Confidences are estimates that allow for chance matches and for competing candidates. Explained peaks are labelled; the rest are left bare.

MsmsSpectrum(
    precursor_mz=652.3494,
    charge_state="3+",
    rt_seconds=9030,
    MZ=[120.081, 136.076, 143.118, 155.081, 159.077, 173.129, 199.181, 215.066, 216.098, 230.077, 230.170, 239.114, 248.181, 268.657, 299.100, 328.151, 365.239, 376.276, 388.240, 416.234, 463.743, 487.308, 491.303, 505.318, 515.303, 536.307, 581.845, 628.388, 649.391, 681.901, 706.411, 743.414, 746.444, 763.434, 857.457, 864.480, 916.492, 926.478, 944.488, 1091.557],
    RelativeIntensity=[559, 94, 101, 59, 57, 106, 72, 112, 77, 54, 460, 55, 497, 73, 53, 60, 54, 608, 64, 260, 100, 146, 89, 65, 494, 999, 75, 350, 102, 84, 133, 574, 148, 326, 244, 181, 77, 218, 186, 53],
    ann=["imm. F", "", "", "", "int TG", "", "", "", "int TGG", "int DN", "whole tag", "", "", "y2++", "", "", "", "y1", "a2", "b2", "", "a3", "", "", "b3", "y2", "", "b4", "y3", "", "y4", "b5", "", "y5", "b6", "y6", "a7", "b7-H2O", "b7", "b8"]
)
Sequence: (+229.16)-GEVLDNSFTGGIC(+57.02)K(+229.16) [confident]
Mods: a TMT 6/10/11-plex tag on the N-terminus, carbamidomethylation on C13 and a TMT 6/10/11-plex tag on K14
Elemental formula: C79[13C]8H141N19[15N]2O27S
Calculated mass: 1954.0236 Da
Precursor mass error: +1.4 ppm
Bonds covered: 12 of 13
Species: Homo sapiens

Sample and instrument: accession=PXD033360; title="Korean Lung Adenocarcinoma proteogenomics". Sample origin: Homo sapiens. Conditions of this sample: material: lung tissue; clinical group: never-smoker lung adenocarcinoma without EGFR or ALK alteration; extract: tryptic peptides, high-pH reversed-phase fraction, global proteome; fraction: 17. Proteins were subjected to digestion with trypsin. Mass spectrometer Q Exactive, fragmentation HCD.